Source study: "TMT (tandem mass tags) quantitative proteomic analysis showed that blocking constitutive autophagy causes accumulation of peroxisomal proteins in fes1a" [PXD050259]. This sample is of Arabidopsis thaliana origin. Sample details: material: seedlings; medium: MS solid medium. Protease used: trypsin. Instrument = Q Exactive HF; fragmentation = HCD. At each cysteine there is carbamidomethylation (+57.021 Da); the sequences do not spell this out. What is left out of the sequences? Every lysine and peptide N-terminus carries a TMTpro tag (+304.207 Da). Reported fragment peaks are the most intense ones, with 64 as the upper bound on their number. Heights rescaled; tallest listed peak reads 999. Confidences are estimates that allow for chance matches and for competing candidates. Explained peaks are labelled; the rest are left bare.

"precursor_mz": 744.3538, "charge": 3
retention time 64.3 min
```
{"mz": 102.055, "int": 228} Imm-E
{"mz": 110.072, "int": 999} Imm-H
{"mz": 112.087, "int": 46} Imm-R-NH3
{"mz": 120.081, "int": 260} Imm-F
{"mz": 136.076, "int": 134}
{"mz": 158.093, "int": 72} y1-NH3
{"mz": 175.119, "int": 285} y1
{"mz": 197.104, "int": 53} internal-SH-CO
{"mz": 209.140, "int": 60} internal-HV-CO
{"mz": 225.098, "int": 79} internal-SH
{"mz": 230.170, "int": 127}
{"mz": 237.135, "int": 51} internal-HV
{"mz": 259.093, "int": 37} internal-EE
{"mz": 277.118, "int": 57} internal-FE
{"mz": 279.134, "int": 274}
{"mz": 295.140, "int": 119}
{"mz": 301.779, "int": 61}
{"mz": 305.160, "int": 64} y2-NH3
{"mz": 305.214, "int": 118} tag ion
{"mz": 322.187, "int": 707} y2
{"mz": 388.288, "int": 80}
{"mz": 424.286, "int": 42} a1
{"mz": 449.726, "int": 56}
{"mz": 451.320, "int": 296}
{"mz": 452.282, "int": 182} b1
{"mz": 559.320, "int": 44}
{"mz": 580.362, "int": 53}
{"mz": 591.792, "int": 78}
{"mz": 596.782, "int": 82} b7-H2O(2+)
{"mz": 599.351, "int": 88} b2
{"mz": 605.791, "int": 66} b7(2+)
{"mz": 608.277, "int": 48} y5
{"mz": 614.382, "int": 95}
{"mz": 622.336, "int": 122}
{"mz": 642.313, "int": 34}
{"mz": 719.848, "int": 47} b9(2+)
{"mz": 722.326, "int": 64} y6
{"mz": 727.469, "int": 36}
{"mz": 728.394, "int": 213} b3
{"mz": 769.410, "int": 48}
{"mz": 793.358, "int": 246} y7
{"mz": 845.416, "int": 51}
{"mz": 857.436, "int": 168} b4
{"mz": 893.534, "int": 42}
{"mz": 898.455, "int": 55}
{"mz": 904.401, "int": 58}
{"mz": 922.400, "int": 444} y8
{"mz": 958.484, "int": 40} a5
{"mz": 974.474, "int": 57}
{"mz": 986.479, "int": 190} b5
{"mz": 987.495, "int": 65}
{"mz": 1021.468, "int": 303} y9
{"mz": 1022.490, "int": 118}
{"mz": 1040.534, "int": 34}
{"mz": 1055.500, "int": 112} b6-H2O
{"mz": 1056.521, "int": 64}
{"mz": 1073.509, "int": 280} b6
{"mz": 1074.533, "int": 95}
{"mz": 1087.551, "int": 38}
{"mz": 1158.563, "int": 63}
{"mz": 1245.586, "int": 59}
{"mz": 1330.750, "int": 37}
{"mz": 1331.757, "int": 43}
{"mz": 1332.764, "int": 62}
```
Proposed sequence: FFEEESHVEANGNDFR
Confidence: good
Runners-up: -
Calculated mass: 2230.0252 Da
Mass error: +6.5 ppm
Observed mass: 2230.040 Da
Stretches of unproven order: G12-D14